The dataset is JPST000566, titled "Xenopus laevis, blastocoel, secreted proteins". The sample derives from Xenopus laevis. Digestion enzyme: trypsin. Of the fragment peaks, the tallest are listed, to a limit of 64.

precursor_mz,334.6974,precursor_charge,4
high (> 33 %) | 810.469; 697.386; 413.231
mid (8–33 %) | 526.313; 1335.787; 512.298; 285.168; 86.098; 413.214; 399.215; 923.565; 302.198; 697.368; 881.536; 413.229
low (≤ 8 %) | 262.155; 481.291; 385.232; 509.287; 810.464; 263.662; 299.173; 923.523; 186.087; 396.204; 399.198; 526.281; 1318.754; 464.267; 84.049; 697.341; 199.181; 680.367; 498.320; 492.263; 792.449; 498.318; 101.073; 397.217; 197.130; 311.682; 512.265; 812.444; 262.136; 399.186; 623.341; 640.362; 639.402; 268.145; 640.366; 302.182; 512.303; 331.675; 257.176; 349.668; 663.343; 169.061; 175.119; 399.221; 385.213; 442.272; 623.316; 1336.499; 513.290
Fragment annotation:
m/z 175.12: y(1) +R
m/z 262.16: y(2) +S
m/z 399.22: y(3) +H
m/z 512.30: y(4) +L
m/z 640.36: y(5) +Q
m/z 697.37: y(6) +G
m/z 810.46: y(7) +L
m/z 923.52: y(8) +L
m/z 285.17: b(2) +RQ
m/z 413.23: b(3) +Q
m/z 526.31: b(4) +L
m/z 263.66: b(4)^2
m/z 639.40: b(5) +L
m/z 623.32: y(5)-17
m/z 680.37: y(6)-17
m/z 792.45: y(7)-18
m/z 397.22: y(7)-17^2
m/z 268.15: b(2)-17
m/z 396.20: b(3)-17
m/z 509.29: b(4)-17
m/z 311.68: b(5)-17^2
m/z 257.18: a(2)
m/z 385.23: a(3)
m/z 498.32: a(4)
m/z 1335.79: p
m/z 299.17: int LGQ
m/z 86.10: imm(L/I)
m/z 101.07: imm(Q)
Proposed peptide: RQQLLGQLHSR
Confidence: 99%
Other possibilities: n/a
Mods: none; Formula: C56H98N22O16; Precursor error: +5.5 ppm; Intensity explained: 37%; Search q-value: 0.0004; Precursor neutral mass: 1334.760 Da